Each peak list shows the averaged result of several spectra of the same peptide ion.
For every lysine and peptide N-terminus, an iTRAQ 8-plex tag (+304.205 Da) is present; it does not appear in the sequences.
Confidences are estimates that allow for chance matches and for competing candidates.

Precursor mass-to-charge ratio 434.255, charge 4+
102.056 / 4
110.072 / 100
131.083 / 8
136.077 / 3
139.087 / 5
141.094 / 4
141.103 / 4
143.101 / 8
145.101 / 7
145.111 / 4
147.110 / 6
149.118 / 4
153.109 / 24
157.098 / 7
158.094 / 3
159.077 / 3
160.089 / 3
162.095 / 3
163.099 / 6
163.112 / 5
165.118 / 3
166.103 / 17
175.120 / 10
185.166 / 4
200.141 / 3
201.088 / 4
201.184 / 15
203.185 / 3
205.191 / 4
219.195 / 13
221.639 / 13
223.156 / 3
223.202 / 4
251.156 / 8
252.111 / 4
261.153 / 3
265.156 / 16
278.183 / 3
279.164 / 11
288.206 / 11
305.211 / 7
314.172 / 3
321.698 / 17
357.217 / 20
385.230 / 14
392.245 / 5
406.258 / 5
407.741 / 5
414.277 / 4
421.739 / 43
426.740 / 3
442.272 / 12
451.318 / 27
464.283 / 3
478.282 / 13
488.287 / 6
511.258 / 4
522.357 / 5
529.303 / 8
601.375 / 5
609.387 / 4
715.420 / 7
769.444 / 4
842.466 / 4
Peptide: HIVDIHNLAELR
Reliability: high
Modifications: only the fixed ones; Monoisotopic mass: 1732.9891 Da; Matched intensity: 38%; Taxon: Escherichia coli
Interpreted peaks:
175.120	y1
288.206	y2
488.287	y4
601.375	y5
715.420	y6
426.740	y7^2+
442.272	b1
221.639	b1^2+
278.183	b2^2+
769.444	b4
385.230	b4^2+
158.094	y1-NH3
414.277	a1
314.172	int. LAE
478.282	int. IHNL
102.056	immonium E
110.072	immonium H
305.211	cleaved tag

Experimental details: The sample was taken from Escherichia coli. Fragmentation technique: HCD.